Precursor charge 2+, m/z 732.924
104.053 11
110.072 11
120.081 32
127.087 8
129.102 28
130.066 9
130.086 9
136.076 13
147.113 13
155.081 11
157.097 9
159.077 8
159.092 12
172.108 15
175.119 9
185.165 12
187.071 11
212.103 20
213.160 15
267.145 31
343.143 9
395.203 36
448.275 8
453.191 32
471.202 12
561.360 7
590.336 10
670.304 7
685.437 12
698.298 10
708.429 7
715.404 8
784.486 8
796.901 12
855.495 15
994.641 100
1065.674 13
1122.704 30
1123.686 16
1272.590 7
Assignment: GPGMGAPLVAVAVVAR (highly likely)
Modified residues: none; Chemical formula: C65H113N19O17S; Monoisotopic mass: 1463.8283 Da; Matched intensity: 45%; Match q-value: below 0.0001; Residues whose order the peaks leave open: G1-P2, P7-V9, A10-A15
Peaks accounted for:
- y1+, 175.119
- y7+, 685.437
- y10+, 994.641
- y11+, 1065.674
- y12+, 1122.704
- b2+, 155.081
- b3+, 212.103
- b4+, 343.143
- b6+, 471.202
- b6-H2O+, 453.191
- a2+, 127.087
- internal LV-CO, 185.165
- internal LV, 213.160
- imm. M, 104.053

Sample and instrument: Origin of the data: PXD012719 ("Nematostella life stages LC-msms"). The specimen is from Nematostella vectensis. Proteolysis: trypsin. The measurements used Q Exactive as the mass spectrometer and HCD for fragmentation.